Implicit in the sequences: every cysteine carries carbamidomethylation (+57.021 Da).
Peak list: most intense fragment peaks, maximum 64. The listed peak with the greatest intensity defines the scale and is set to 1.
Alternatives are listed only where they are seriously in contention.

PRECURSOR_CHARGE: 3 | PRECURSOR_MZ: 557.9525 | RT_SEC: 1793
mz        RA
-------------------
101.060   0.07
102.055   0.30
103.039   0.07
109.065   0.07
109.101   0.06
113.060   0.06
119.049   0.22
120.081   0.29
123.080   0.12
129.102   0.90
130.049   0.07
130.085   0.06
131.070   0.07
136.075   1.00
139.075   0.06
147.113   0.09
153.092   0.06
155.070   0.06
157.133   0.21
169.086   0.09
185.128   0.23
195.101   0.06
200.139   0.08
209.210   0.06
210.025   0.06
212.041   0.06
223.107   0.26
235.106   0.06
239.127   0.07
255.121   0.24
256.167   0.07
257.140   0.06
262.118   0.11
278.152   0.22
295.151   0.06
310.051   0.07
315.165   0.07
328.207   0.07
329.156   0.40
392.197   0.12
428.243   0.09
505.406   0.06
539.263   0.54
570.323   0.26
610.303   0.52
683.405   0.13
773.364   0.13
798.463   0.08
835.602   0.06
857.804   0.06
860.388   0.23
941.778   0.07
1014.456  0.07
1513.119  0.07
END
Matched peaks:
y1 +K 147.11
y2 +M 278.15
y3 +N 392.20
y4 +F 539.26
y5 +A 610.30
y6 +Y 773.36
y7 +S 860.39
b2 +IA 185.13
b3 +A 256.17
b6 +KN(deam)A 570.32
b7 +L 683.41
y1-18 129.10
y1-17 130.09
a2 157.13
int AK 200.14
int YA 235.11
int FN 262.12
int AKN(deam) 315.17
immonium E 102.06
immonium F 120.08
immonium Y 136.08
Match: IAAKN(deam)ALESYAFNMK
ID confidence: very high, 99%
PTMs: deamidation on N5; Calculated mass: 1670.8338 Da; Intensity explained: 64%; Cleavages seen: 11 of 14; From protein: Heat shock 70 kDa protein 1-like (HSPA1L, P34931); Organism: Homo sapiens; Neutral mass: 1670.836 Da; Stretches of unproven order: I1-A2, K4-A6

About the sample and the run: In terms of species, the sample is from Homo sapiens. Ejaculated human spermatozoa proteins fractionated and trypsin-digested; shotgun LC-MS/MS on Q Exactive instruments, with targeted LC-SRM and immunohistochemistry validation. Conditions of this sample: material: ejaculated spermatozoa. Proteolysis was carried out with trypsin. Fragmentation was done with HCD.